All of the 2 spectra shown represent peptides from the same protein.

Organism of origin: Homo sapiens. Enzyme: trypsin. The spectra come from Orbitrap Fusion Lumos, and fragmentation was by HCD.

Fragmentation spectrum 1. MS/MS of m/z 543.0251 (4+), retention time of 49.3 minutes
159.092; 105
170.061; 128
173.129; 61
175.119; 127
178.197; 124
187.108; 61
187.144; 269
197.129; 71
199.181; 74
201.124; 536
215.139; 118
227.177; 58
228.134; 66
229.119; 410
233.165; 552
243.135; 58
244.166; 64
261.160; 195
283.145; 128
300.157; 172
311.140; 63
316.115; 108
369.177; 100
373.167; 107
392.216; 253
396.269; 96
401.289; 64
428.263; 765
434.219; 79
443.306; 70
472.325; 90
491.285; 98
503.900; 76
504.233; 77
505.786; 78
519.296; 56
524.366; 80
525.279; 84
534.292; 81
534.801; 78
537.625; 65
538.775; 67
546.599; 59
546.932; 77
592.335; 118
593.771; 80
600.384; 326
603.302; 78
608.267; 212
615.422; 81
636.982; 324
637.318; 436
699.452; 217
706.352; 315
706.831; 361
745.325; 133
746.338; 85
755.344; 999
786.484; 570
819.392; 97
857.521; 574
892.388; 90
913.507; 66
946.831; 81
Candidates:
- FLTGIKPPEFFFHC(pam)MAGR - 90%
Interpreted peaks: 175.119 is y1 +R, 434.219 is y4 +MAG, 608.267 is y5 +C(pam), 745.325 is y6 +H, 373.167 is y6(2+), 892.388 is y7 +F, 593.771 is y9(2+) +FF, 755.344 is y12(2+) +PPE, 503.900 is y12(3+), 819.392 is y13(2+) +K, 546.599 is y13(3+), 603.302 is y15(3+) +GI, 636.982 is y16(3+) +T, 261.160 is b2 +FL, 746.338 is y12-H2O(2+), 233.165 is a2, 538.775 is precursor-NH3(4+), 504.233 is y12(3+) M+1, 546.932 is y13(3+) M+1, 637.318 is y16(3+) M+1

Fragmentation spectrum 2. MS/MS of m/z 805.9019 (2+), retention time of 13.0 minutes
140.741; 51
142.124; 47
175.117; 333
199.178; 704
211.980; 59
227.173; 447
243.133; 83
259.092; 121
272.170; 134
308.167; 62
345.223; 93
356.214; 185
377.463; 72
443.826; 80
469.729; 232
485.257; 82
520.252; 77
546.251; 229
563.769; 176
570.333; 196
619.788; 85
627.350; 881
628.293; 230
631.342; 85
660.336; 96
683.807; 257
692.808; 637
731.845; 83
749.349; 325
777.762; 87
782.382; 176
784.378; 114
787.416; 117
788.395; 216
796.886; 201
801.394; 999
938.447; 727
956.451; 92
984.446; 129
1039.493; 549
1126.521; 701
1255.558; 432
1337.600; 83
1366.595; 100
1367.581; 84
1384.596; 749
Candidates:
- IIEESTHC(pam)GPQAVR - 90%
Interpreted peaks: 175.117 is y1 +R, 345.223 is y3 +AV, 570.333 is y5 +PQ, 627.350 is y6 +G, 801.394 is y7 +C(pam), 938.447 is y8 +H, 469.729 is y8(2+), 1039.493 is y9 +T, 520.252 is y9(2+), 1126.521 is y10 +S, 563.769 is y10(2+), 1255.558 is y11 +E, 628.293 is y11(2+), 1384.596 is y12 +E, 692.808 is y12(2+), 749.349 is y13(2+) +I, 227.173 is b2 +II, 356.214 is b3 +E, 485.257 is b4 +E, 984.446 is b8, 1337.600 is b12, 784.378 is y7-NH3, 1366.595 is y12-H2O, 1367.581 is y12-NH3, 683.807 is y12-H2O(2+), 199.178 is a2, 796.886 is precursor-H2O(2+), 243.133 is int(IE), 259.092 is int(EE)

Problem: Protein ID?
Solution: DNA-directed RNA polymerase I subunit RPA1 (POLR1A, O95602).